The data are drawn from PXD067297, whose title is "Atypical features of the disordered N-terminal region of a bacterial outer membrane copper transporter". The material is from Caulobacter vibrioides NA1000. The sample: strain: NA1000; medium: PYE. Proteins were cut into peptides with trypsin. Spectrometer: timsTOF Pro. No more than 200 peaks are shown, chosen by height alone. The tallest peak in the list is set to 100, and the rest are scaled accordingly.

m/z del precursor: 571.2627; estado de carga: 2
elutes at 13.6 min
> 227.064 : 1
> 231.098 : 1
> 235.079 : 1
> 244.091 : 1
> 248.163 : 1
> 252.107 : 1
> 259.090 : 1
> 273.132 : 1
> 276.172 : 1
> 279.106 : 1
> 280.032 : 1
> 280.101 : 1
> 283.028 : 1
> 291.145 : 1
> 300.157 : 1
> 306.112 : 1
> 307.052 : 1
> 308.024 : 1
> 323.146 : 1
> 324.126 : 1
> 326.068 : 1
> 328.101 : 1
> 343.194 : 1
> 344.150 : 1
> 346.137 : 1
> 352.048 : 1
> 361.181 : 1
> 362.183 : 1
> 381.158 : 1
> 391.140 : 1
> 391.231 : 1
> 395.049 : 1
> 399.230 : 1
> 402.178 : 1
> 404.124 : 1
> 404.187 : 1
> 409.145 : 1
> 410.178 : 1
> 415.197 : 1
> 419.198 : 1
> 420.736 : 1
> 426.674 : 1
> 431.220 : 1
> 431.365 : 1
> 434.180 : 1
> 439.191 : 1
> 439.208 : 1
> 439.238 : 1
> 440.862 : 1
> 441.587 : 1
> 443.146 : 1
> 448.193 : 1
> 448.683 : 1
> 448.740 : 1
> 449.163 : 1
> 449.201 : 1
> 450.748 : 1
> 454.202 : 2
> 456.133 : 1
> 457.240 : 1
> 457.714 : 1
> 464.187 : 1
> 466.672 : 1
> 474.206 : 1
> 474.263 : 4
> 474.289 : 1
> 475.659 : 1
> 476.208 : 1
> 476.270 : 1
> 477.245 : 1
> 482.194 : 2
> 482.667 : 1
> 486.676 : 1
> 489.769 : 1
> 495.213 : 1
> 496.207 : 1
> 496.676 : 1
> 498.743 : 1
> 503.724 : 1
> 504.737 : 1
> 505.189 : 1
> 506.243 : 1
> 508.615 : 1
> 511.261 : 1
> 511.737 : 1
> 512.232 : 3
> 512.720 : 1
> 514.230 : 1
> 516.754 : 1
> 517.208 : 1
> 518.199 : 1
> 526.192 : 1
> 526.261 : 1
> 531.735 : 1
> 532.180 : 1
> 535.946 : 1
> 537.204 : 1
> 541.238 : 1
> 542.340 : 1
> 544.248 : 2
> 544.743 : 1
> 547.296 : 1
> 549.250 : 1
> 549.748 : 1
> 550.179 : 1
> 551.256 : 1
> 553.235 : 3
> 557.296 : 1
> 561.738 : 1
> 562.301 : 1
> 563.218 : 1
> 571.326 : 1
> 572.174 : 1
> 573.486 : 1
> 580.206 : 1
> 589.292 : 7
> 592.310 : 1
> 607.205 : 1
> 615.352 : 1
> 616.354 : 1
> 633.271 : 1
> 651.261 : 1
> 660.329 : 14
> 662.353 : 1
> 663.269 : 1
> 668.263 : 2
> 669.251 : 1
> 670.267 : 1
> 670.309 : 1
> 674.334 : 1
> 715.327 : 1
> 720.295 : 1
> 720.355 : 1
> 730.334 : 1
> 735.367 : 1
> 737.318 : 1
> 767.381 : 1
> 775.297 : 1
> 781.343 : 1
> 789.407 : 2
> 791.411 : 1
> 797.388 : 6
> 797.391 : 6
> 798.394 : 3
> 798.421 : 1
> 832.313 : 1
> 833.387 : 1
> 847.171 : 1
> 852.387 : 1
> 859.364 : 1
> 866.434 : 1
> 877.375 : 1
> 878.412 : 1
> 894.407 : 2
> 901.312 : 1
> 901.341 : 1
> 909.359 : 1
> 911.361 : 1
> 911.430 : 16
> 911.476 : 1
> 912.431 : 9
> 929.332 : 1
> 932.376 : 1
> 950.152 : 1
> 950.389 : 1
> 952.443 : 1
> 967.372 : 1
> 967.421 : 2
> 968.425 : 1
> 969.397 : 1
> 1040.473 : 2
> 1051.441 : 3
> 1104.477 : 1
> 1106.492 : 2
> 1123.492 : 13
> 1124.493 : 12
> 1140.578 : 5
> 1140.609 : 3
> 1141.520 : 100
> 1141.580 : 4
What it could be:
  TENHADLADR | 99%
Molecular formula: C45H72N16O19 | Mass error: -4.5 ppm | Intensity explained: 61% | Backbone bonds with an ion: 8 of 9 | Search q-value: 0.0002 | Peptide ends: one end was not made by the enzyme | Order not shown by the fragments: D9-R10
Annotated peaks:
- precursor, 1141.520
- y8, 911.430
- y6, 660.329
- y8 iso1, 912.431
- y5, 589.292
- y7, 797.391
- y4, 474.263
- y7 iso1, 798.394
- b5, 553.235
- y9-NH3++, 512.232
- y9, 1040.473
- b6, 668.263
- a4, 454.202
- b4, 482.194
- y8-NH3, 894.407
- y9-H2O++, 511.737
- b7, 781.343
- y3, 361.181
- int ADL, 300.157
- int NHA, 323.146
- b8, 852.387
- b9-NH3, 950.389
- y4-NH3, 457.240
- b4-H2O, 464.187
- b2, 231.098